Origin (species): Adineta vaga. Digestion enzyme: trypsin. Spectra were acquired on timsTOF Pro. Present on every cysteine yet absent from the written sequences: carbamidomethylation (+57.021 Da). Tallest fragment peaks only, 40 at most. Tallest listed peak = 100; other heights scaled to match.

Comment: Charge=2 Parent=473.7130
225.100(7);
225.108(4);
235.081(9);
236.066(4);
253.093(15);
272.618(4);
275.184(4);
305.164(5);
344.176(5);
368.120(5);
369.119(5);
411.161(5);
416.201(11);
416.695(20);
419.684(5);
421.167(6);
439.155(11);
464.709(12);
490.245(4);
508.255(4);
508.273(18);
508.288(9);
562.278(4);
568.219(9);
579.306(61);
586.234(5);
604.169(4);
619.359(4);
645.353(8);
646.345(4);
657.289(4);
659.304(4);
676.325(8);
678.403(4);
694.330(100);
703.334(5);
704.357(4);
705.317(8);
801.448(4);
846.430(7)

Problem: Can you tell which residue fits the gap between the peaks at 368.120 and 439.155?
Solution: With a residue mass of 71.037, alanine (A) matches the gap of 71.035.

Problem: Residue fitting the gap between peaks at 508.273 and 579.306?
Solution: They sit 71.033 apart, and that matches alanine (A) (residue mass 71.037).

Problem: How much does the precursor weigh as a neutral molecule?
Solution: (m/z − 1.00728) × 2 = 945.411 Da.

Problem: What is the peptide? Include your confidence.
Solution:
  DHDAFWR (confidence 99%)

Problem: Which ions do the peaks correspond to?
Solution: a2 = 225.100 | b2-H2O = 235.081 | b2 = 253.093 | y2-NH3 = 344.176 | b3 = 368.120 | a4 = 411.161 | y6^2 = 416.201 | b4 = 439.155 | precursor-H2O^2 = 464.709 | y3 = 508.273 | y4-NH3 = 562.278 | b5-H2O = 568.219 | y4 = 579.306 | b5 = 586.234 | y5-H2O = 676.325 | y5 = 694.330

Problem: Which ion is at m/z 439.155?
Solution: mz=439.155; ion=b4; description=the first 4 residues (DHDA), charge 1+